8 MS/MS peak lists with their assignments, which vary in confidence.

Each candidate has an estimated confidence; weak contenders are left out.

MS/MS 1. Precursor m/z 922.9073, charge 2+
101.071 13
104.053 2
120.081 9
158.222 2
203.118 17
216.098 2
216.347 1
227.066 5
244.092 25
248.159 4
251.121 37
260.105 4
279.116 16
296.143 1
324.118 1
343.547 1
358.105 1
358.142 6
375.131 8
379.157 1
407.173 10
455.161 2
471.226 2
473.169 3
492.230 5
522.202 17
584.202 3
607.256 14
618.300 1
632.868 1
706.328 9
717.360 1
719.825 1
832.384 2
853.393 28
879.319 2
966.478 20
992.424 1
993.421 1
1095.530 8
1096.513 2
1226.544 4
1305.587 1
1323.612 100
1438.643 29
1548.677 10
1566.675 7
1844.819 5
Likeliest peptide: FMQDPMEIFVDDETK - 0.99
Mods: none
Elemental formula: C81H121N17O28S2
Error: -0.4 ppm
Cleavages seen: 11 of 14
Protein: Spliceosome RNA helicase DDX39B (DDX39B, Q13838)
Position in protein: 242-256
Residues whose order the peaks leave open: F1-M2, D12-E13, T14-K15
Assignments: 1323.612 y11, 251.121 a2, 1438.643 y12, 853.393 y7, 244.092 QD internal, 966.478 y8, 522.202 b4, 279.116 b2, 607.256 y5, 101.071 imm(Q), 1548.677 y13-18, 407.173 b3, 120.081 imm(F), 706.328 y6, 375.131 MQD internal, 1095.530 y9, 1566.675 y13, 358.142 PME internal, 492.230 y4, 248.159 y2, 1226.544 y10, 260.105 MQ internal, 473.169 DPME internal, 471.226 PMEI internal, 104.053 imm(M), 216.098 QD-28 internal, 1305.587 y11-18, 717.360 PMEIFV internal, 618.300 PMEIF internal, 719.825 y12(2+), 992.424 b8

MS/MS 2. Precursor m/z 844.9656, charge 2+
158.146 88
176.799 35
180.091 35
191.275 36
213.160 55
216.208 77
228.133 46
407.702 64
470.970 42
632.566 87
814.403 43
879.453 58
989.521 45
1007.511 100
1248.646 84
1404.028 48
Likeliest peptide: VLEVGALQAVYELER - 0.90
Mods: none
Elemental formula: C76H125N19O24
Error: +1.3 ppm
Cleavages seen: 4 of 14
Protein: DNA-directed RNA polymerase I subunit RPA1 (POLR1A, O95602)
Position in protein: 126-140
Residues whose order the peaks leave open: V1-L2, E3-V4, G5-L7, A9-R15
Assignments: 1007.511 y8, 1248.646 y11, 879.453 y7, 213.160 b2, 228.133 VGA internal, 989.521 y8-18

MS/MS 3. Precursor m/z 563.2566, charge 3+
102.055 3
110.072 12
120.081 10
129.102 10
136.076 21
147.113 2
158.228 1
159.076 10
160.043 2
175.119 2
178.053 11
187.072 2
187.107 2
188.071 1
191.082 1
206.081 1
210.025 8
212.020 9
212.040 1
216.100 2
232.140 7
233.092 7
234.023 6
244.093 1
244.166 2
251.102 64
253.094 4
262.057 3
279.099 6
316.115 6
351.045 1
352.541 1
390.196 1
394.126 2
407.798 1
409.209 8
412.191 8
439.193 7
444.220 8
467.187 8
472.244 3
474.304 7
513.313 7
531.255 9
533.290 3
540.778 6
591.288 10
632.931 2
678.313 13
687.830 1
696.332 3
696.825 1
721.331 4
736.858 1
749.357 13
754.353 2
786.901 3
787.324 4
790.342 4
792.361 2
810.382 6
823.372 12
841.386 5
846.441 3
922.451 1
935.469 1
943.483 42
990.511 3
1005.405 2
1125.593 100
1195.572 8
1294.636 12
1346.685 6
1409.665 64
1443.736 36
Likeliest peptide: DYDVDHPGEADSVLR - 0.99
Mods: none
Elemental formula: C71H106N20O28
Error: -0.3 ppm
Cleavages seen: 8 of 14
Protein: SURP and G-patch domain-containing protein 2 (SUGP2, Q8IX01)
Position in protein: 190-204
Residues whose order the peaks leave open: D1-Y2, G8-D11, S12-L14
Assignments: 251.102 a2, 1409.665 y13, 943.483 y9, 136.076 imm(Y), 110.072 imm(H), 1294.636 y12, 467.187 DVDH internal, 1195.572 y11, 474.304 y4, 316.115 EAD internal, 540.778 y10(2+), 279.099 b2, 696.332 y13-18(2+), 472.244 y9(2+), 846.441 y8, 102.055 imm(E), 175.119 y1, 394.126 b3, 696.825 y13-17(2+)

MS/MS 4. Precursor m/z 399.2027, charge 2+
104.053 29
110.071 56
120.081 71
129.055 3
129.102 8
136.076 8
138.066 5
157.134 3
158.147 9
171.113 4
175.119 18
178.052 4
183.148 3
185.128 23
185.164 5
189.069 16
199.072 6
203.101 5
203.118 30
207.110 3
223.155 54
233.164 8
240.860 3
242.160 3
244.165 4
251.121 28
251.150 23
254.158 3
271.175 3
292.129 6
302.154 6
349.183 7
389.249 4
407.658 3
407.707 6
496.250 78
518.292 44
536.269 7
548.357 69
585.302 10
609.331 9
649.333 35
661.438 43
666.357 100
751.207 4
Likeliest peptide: MGIFSSR - 0.99
Mods: none
Elemental formula: C34H56N10O10S
Error: +0.9 ppm
Cleavages seen: 5 of 6
Protein: Dolichyl-phosphate beta-glucosyltransferase (ALG5, Q9Y673)
Position in protein: 149-155
Residues whose order the peaks leave open: none
Assignments: 666.357 y6, 496.250 y4, 120.081 imm(F), 649.333 y6-17, 104.053 imm(M), 175.119 y1, 189.069 b2, 609.331 y5, 349.183 y3, 302.154 b3, 171.113 GI internal

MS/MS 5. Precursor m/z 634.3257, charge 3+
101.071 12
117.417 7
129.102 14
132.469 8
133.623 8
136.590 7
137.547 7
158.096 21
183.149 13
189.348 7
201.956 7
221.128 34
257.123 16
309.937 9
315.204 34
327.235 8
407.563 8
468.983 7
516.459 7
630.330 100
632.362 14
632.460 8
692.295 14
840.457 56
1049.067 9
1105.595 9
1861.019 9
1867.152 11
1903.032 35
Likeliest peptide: WFGSDVLQQPLPSMPAK - 0.90
Mods: none
Elemental formula: C88H133N21O24S
Error: -0.0 ppm
Cleavages seen: 4 of 16
Protein: Eukaryotic translation initiation factor 4E transporter (EIF4ENIF1, Q9NRA8)
Position in protein: 958-974
Residues whose order the peaks leave open: W1-V6, L7-Q9, P10-L11, P12-M14, P15-K17
Assignments: 630.330 y6, 840.457 y8, 315.204 y3, 257.123 QQ internal, 129.102 y1-18, 692.295 b6, 101.071 imm(Q)

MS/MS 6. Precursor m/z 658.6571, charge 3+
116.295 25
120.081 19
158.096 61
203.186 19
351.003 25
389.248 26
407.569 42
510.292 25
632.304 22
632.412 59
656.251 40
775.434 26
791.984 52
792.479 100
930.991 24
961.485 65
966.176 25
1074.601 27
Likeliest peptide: HFPNC(+57.02)PFLENSLETLR - 0.60
Assignments: 961.485 y8, 656.251 b5, 389.248 y3, 120.081 imm(F)

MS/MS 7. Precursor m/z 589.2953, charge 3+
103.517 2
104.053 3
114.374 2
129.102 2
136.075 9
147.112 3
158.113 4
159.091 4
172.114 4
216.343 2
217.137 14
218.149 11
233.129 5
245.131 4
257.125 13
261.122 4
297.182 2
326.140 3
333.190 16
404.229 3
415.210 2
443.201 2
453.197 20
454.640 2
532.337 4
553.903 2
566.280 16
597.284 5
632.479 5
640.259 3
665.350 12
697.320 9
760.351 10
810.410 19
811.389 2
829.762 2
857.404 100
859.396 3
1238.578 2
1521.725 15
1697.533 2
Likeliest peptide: MLPPEELVPYYTDAK - 0.99
Mods: none
Elemental formula: C82H124N16O25S
Error: -0.2 ppm
Cleavages seen: 8 of 14
Protein: Large ribosomal subunit protein uL15m (MRPL15, Q9P015)
Position in protein: 204-218
Residues whose order the peaks leave open: M1-L2, P3-E6, Y11-D13
Assignments: 857.404 y7, 453.197 PPEE internal, 810.410 b7, 566.280 PPEEL internal, 1521.725 y13, 217.137 a2, 665.350 PPEELV internal, 218.149 y2, 760.351 y6, 136.075 imm(Y), 697.320 b6, 233.129 PY-28 internal, 597.284 y5, 261.122 PY internal, 245.131 b2, 147.112 y1, 104.053 imm(M), 640.259 PYYTD internal, 129.102 y1-18

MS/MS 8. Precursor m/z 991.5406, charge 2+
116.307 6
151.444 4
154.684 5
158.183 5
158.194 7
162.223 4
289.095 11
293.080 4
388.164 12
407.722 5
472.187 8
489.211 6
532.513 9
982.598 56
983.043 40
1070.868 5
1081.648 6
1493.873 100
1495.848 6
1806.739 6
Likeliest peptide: QC(+57.02)VTPSEVVPVTVLAVQR - 0.60
Assignments: 1493.873 y14, 982.598 y9, 388.164 b3, 289.095 b2, 472.187 b4-17, 489.211 b4

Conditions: The origin of the sample is Homo sapiens. The peptides come from proteins digested with trypsin. Source instrument: Q Exactive. Multiply charged fragments may be listed at their singly charged m/z, since the data were charge-deconvoluted.